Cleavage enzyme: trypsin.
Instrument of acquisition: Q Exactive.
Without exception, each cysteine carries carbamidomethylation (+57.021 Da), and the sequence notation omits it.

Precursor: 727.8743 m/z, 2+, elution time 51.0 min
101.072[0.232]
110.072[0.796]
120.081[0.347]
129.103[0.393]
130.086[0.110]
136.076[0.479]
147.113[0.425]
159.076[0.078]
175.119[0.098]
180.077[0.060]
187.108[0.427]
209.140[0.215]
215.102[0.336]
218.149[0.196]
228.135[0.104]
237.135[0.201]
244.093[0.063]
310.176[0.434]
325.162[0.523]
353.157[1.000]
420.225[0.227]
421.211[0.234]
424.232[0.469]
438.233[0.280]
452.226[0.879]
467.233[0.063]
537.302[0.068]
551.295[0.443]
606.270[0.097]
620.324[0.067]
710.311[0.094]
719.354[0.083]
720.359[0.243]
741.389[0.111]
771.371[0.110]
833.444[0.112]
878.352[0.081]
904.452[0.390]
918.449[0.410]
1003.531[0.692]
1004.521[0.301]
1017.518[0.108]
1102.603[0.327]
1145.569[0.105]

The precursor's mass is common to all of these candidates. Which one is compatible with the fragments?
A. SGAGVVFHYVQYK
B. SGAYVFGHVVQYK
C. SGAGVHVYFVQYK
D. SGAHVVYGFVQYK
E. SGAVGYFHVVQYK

SGAHVVYGFVQYK, option D.

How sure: 99%
Marked peaks:
- y1 +K, 147.11
- y2 +Y, 310.18
- y3 +Q, 438.23
- y4 +V, 537.30
- y6 +GF, 741.39
- y7 +Y, 904.45
- y8 +V, 1003.53
- y9 +V, 1102.60
- y10^2 +H, 620.32
- b4, 353.16
- b5 +V, 452.23
- b6 +V, 551.30
- b8 +YG, 771.37
- b9 +F, 918.45
- b10 +V, 1017.52
- b11 +Q, 1145.57
- y1-18, 129.10
- y1-17, 130.09
- y3-18, 420.23
- y3-17, 421.21
- a4, 325.16
- a5, 424.23
- precursor-17^2, 719.35
- HV-28 internal, 209.14
- VQ internal, 228.14
- HV internal, 237.14
- Q immonium, 101.07
- H immonium, 110.07
- F immonium, 120.08
- Y immonium, 136.08